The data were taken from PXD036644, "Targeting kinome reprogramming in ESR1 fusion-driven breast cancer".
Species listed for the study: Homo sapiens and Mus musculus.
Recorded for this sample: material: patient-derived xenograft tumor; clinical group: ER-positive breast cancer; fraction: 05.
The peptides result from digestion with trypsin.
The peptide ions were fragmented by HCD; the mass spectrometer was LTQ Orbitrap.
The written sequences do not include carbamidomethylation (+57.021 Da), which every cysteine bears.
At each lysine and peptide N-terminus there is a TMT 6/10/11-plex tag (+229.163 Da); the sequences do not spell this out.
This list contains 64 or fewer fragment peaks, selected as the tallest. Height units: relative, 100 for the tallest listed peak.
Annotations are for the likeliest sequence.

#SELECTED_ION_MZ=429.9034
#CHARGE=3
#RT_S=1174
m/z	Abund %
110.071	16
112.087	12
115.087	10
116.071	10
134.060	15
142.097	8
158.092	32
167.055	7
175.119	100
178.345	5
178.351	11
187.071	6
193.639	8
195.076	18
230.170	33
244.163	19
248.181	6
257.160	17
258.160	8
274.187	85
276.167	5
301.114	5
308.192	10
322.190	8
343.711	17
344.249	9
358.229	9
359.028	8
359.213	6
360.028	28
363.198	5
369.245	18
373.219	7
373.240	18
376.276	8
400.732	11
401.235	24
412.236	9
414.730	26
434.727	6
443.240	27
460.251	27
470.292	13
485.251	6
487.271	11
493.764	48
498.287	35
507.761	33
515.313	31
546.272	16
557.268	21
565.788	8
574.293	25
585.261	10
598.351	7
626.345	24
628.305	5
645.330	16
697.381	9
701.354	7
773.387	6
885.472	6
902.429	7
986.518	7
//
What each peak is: 175.119 = y1, 274.187 = y2, 460.251 = y4, 574.293 = y5, 645.330 = y6, 773.387 = y7, 902.429 = y8, 193.639 = b1++, 515.313 = b2, 258.160 = b2++, 322.190 = b3++, 414.730 = b5++, 885.472 = b6, 443.240 = b6++, 507.761 = b7++, 158.092 = y1-NH3, 257.160 = y2-NH3, 557.268 = y5-NH3, 628.305 = y6-NH3, 498.287 = b2-NH3, 626.345 = b3-NH3, 697.381 = b4-NH3, 434.727 = b6-NH3++, 187.071 = internal-GE, 301.114 = internal-NGE, 112.087 = immonium R-NH3, 230.170 = whole tag
Peptide: REQANGEVR (confidence 99%)
Modified residues: only the fixed ones | Molecular formula: C49[13C]4H91N18[15N]O18 | Monoisotopic mass: 1286.6894 Da | Explained intensity: 58% | Bonds covered: 8 of 8 | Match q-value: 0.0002 | Precursor neutral mass: 1286.688 Da